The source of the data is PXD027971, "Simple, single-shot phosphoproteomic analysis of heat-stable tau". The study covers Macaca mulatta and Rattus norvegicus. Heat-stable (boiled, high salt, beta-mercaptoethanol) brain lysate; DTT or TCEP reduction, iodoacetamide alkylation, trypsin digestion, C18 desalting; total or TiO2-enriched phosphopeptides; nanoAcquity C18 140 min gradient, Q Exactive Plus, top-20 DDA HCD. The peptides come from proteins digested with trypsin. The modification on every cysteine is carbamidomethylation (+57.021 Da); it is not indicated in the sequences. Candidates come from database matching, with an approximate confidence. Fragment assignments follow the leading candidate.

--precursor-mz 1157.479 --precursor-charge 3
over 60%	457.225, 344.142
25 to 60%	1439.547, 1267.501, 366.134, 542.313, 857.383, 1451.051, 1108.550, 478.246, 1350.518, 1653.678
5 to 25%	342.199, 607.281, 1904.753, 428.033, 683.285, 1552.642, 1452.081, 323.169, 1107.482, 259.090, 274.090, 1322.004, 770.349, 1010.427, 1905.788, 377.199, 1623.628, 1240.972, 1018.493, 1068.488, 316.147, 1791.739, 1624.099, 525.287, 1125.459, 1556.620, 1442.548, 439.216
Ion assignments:
457.225	b4
344.142	internal LDD
1439.547	y12
1267.501	y10
857.383	y7
1451.051	y26^2+
478.246	y4
1350.518	y24^2+
1653.678	y14
342.199	b3
607.281	y5
1552.642	y13
1107.482	y9
1322.004	y23^2+
770.349	y6
377.199	y3
316.147	internal DIS
1125.459	y20^2+
1442.548	y26-NH3^2+
439.216	b4-H2O
Plausible peptides:
1) LLDDISNGYDDTEDGGHTLGDCSYSYETTEK - 0.99
Modified residues: only the fixed ones; Formula: C144H212N36O62S; Share of listed intensity explained: 63%; Bonds covered: 16 of 30; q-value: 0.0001; Taxon: Rattus norvegicus; Precursor neutral mass: 3469.415 Da